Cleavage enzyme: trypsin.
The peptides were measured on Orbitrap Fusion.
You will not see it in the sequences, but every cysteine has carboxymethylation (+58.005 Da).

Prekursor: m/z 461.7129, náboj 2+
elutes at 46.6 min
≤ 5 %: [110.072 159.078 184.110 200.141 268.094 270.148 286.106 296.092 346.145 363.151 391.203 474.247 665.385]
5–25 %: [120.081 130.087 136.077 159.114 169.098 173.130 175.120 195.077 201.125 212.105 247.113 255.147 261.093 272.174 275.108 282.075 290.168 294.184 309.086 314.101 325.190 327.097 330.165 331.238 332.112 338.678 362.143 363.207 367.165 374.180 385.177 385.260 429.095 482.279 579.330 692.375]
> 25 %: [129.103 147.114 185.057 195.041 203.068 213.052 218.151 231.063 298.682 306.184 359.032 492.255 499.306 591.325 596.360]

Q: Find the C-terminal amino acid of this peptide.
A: It is lysine (K).

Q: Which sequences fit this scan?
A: DDTVCLAK 99%

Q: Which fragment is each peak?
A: 492.255 = y4 | 147.114 = y1 | 129.103 = y1-H2O | 203.068 = a2 | 218.151 = y2 | 213.052 = b2-H2O | 591.325 = y5 | 231.063 = b2 | 692.375 = y6 | 130.087 = y1-NH3 | 331.238 = y3 | 362.143 = int(TVC) | 314.101 = b3-H2O | 201.125 = y2-NH3 | 374.180 = int(VCL) | 332.112 = b3 | 200.141 = y2-H2O | 346.145 = int(CLA) | 474.247 = y4-H2O

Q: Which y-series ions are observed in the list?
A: y1, y2, y3, y4, y5 and y6.

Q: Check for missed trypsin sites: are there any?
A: Missed cleavages: none.

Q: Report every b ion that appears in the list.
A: b2 and b3.

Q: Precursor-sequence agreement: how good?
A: The mass error is -0.1 ppm, as the calculated m/z is 461.7130.